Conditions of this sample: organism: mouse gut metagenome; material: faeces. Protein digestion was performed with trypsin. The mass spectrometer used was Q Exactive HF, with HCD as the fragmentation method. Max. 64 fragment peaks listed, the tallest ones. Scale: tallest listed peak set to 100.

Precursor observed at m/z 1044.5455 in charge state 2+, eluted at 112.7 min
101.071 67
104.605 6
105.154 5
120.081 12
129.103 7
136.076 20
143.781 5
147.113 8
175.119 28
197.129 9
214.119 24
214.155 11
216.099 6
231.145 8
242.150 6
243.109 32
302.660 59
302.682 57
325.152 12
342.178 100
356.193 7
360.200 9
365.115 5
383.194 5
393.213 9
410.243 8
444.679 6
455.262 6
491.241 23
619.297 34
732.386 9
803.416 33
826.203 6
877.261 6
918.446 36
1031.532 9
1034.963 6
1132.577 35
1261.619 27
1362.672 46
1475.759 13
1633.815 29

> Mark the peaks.
y1 +R = 175.119, y3 +AN = 360.200, y4 +M = 491.241, y5 +Q = 619.297, y6 +I = 732.386, y7 +A = 803.416, y8 +D = 918.446, y9 +L = 1031.532, y10 +T = 1132.577, y11 +E = 1261.619, y12 +T = 1362.672, y13 +L = 1475.759, y15 +GT = 1633.815, b2 +VN = 214.119, b3 +Q = 342.178, b4 +I = 455.262, b3-NH3 = 325.152, internal QI-CO = 214.155, internal QI = 242.150, internal NQ = 243.109, internal NQI = 356.193, immonium Q = 101.071

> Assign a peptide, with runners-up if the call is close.
VNQIGTLTETLDAIQMANR
Conf.: confident

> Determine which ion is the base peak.
The m/z 342.178 peak is b3, meaning the first 3 residues (VNQ), charge 1+.